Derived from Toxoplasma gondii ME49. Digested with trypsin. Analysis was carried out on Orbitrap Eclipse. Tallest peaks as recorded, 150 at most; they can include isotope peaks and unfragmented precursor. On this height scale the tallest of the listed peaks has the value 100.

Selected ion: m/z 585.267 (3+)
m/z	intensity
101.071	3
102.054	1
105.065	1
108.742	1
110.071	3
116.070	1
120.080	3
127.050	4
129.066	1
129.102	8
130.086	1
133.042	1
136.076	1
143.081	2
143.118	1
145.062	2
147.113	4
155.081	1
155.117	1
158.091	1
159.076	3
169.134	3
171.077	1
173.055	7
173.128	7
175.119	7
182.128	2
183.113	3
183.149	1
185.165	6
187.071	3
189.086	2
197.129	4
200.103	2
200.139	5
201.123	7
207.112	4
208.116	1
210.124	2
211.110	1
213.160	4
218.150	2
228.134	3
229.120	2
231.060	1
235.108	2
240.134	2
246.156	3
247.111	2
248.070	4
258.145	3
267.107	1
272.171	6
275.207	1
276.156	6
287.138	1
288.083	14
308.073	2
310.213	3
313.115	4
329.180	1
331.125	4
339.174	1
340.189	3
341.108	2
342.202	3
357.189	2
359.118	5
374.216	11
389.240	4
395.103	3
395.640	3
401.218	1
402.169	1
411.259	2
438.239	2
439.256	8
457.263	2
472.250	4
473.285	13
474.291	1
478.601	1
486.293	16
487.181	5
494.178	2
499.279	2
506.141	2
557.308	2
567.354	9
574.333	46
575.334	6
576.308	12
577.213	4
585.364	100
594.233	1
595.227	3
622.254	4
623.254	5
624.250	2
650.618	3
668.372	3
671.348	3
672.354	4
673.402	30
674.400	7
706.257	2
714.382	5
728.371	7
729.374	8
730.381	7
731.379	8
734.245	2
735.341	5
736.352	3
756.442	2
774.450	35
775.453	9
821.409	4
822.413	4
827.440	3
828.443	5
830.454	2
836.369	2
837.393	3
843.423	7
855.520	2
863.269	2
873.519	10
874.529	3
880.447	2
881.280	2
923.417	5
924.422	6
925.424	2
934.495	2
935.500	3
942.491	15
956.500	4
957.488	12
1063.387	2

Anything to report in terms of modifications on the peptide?
Yes; carbamidomethylation on C7 and oxidation on M8.

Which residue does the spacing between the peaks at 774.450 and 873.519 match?
A residue mass of 99.068, that of valine (V), matches the observed gap of 99.069.

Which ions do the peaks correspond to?
ion	m/z
y1	175.119
y2	246.156
y3	374.216
y4	473.285
y5	574.333
y6	673.402
y7	774.450
y8	873.519
b2	173.055
b3	288.083
b4	359.118
b5	487.181
b7	734.245
b8	881.280
y1-NH3	158.091
y3-NH3	357.189
y5-NH3	557.308
y7-H2O	756.442
b4-H2O	341.108
b8-H2O	863.269
b10-H2O	1063.387
a2	145.062
a4	331.125
internal-AQS	287.138
internal-TVQ	329.180
internal-SC[Carbamidomethyl]M[Oxidation]	395.103
internal-SC[Carbamidomethyl]M[Oxidation]V	494.178
imm Q	101.071
imm C(cam)	133.042
y4 isotope	474.291
y5 isotope	575.334
y6 isotope	674.400
y7 isotope	775.453
y8 isotope	874.529

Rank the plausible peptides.
GDDAQSC[Carbamidomethyl]M[Oxidation]VTVTVQAR
P(correct): 99%
Likely interfering peptide: VIEVGPGEVNR (2+, m/z 584.82): b2 213.160, b3 342.202, y6 671.348, y7 728.371, y8 827.440